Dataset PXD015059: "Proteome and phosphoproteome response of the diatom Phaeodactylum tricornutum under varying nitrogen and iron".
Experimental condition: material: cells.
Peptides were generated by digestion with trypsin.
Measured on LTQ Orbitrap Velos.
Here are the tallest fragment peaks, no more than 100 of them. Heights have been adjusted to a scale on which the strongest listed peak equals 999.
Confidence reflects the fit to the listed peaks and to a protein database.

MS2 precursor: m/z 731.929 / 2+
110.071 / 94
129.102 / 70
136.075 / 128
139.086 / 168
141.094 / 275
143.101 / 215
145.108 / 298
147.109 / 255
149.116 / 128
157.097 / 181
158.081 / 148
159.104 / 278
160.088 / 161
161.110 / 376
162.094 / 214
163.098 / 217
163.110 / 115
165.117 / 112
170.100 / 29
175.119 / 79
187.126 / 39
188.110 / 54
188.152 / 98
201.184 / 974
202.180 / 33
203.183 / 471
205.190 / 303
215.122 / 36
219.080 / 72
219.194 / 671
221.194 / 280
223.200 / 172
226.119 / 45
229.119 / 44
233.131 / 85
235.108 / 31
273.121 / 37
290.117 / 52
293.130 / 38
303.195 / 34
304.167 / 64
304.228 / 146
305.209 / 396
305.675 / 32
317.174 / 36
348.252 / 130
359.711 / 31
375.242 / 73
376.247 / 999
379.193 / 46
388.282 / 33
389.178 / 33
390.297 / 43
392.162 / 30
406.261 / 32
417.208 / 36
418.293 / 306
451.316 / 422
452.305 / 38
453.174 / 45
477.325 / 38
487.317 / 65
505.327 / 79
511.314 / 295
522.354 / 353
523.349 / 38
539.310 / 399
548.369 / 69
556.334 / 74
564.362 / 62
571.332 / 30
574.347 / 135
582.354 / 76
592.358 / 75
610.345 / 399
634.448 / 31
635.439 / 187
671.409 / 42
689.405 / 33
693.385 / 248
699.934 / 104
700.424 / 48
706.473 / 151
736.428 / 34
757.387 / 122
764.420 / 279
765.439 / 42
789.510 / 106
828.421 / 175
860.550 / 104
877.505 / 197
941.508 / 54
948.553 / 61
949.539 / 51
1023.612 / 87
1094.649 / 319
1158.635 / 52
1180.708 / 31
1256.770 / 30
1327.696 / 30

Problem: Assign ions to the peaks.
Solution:
| m/z | ion |
|---|---|
| 451.316 | y1 |
| 522.354 | y2 |
| 635.439 | y3 |
| 706.473 | y4 |
| 376.247 | b1 |
| 539.310 | b2 |
| 610.345 | b3 |
| 757.387 | b4 |
| 828.421 | b5 |
| 941.508 | b6 |
| 505.327 | y2-NH3 |
| 789.510 | y5-CH4SO |
| 860.550 | y6-CH4SO |
| 1023.612 | y7-CH4SO |
| 693.385 | b4-CH4SO |
| 764.420 | b5-CH4SO |
| 877.505 | b6-CH4SO |
| 348.252 | a1 |
| 511.314 | a2 |
| 582.354 | a3 |
| 699.934 | precursor-CH4SO^2+ |
| 290.117 | int AM[+15.9949]A |
| 136.075 | Y immonium |
| 305.209 | cleaved tag |

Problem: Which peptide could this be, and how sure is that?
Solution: [+304.2054]-AYAM[+15.9949]ALAK[+304.2054]
Probability: 0.99

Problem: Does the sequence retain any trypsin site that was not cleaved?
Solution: None present.

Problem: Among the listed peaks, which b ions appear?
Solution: b1, b2, b3, b4, b5 and b6.